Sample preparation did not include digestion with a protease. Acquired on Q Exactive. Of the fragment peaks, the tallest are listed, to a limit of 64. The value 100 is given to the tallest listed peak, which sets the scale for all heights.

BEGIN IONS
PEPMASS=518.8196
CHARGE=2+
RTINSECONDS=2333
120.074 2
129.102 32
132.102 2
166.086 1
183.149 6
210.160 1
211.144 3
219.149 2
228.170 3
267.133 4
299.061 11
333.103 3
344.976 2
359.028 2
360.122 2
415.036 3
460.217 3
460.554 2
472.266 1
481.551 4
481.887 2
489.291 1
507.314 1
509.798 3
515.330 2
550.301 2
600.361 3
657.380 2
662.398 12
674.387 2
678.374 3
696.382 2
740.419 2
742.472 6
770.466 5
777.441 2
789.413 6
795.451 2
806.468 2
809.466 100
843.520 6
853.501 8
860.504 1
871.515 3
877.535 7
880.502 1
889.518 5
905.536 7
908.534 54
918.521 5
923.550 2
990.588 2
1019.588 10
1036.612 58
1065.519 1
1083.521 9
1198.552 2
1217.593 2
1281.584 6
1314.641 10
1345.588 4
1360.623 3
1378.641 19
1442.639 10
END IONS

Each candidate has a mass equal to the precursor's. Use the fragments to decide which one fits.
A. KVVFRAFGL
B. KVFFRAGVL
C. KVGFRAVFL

Option: B; peptide: KVFFRAGVL. For the b and y ions, the match counts are 5 for A, 8 for B and 5 for C.

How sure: 99%
Fragment ions: y1 at 132.10; y5 at 515.33; y6 at 662.40; y7 at 809.47; y8 at 908.53; b2 at 228.17; b7 at 806.47; b8 at 905.54; b2-H2O at 210.16; b2-NH3 at 211.14; a8 at 877.54
Likely interfering peptide: RPAFKGLTF, 2+, precursor 518.80. Ions: y1 at 166.09; y2 at 267.13; b4 at 472.27; b5 at 600.36; b6 at 657.38; b7 at 770.47; b8 at 871.52